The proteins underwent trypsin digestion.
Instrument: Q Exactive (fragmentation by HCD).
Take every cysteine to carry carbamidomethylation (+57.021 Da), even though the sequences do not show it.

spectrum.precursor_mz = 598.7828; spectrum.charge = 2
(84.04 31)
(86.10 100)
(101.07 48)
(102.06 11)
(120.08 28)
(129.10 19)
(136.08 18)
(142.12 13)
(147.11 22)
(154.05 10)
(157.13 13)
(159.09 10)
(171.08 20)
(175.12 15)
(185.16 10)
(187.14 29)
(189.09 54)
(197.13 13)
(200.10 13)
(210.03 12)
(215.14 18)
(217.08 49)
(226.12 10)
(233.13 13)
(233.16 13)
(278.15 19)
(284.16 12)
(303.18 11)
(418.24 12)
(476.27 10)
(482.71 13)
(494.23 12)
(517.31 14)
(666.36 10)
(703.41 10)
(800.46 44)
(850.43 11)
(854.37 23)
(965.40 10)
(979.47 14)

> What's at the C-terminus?
Residue: lysine (K).

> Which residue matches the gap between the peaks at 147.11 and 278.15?
It works out to 131.04, which fits methionine (M) (residue mass 131.04).

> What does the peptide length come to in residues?
The peptide is 10 residues long.

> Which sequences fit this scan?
{"LTQSSWTDMK": 0.99}

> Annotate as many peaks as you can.
84.04 [imm(Q-NH3)], 86.10 [imm(L/I)], 101.07 [imm(Q)], 129.10 [y1-H2O+], 147.11 [y1+], 159.09 [imm(W)], 187.14 [a2+], 197.13 [b2-H2O+], 215.14 [b2+], 278.15 [y2+], 482.71 [y8-H2O++], 494.23 [y4+], 854.37 [y7+], 965.40 [y8-NH3+]

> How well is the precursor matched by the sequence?
The deviation from the calculated m/z of 598.7844 is -2.7 ppm.

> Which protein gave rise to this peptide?
Fibrinogen C-terminal domain-containing protein (PLOB_00045623, A0ABN8N4N7), residues 184 to 193; it is shared, with other genes numbering 1.

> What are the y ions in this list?
y1, y2, y4 and y7.